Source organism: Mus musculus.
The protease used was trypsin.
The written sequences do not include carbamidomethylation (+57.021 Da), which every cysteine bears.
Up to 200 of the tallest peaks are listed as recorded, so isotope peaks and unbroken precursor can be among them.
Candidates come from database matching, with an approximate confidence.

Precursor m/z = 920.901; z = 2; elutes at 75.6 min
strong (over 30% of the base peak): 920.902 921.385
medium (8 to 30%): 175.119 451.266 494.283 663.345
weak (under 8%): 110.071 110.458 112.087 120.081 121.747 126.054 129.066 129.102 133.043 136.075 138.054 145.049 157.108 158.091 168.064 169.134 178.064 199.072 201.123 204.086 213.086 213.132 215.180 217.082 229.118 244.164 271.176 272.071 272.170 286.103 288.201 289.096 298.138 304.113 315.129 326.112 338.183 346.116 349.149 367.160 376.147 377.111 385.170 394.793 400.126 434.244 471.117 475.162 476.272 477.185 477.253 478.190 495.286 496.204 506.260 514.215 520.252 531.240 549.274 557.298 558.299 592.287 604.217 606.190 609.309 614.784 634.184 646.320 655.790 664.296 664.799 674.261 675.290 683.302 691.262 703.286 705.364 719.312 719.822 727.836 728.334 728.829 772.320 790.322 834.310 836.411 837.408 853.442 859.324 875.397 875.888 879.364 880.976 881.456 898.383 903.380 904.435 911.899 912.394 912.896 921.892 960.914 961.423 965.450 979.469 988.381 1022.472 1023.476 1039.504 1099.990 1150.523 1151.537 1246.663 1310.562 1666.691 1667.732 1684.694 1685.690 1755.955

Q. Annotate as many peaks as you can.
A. y1 = 175.119, y3 = 494.283, y4 = 609.309, y6 = 853.442, y8 = 1039.504, y8++ = 520.252, y10++ = 664.296, b3 = 298.138, b4 = 385.170, b5 = 514.215, b8 = 859.324, b9 = 988.381, b14 = 1666.691, y1-H2O = 157.108, y1-NH3 = 158.091, y3-H2O = 476.272, y3-NH3 = 477.253, y4-NH3 = 592.287, y5-NH3 = 705.364, y6-NH3 = 836.411, y7-NH3 = 965.450, y8-NH3 = 1022.472, y9-NH3 = 1150.523, y10-NH3 = 1310.562, y10-NH3++ = 655.790, y11-H2O++ = 719.822, b4-H2O = 367.160, b5-H2O = 496.204, parent-H2O++ = 911.899, parent-NH3++ = 912.394, parent++ = 920.902, SSE-H2O internal = 286.103, SSE internal = 304.113, QGE internal = 315.129, CQG internal = 346.116, SEC internal = 377.111, ECQG internal = 475.162, imm(R-NH3) = 112.087, imm(C(cam)) = 133.043, imm(Y) = 136.075, y3 iso1 = 495.286, y10++ iso1 = 664.799, y6-NH3 iso1 = 837.408, parent-NH3++ iso1 = 912.896, y8-NH3 iso1 = 1023.476

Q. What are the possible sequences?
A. [Gln->pyro-Glu]-QVSSECQGEMLDYRR
Assignment confidence: confident
Lower-ranked matches: none in contention

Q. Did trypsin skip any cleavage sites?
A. Missed after R14; count 1.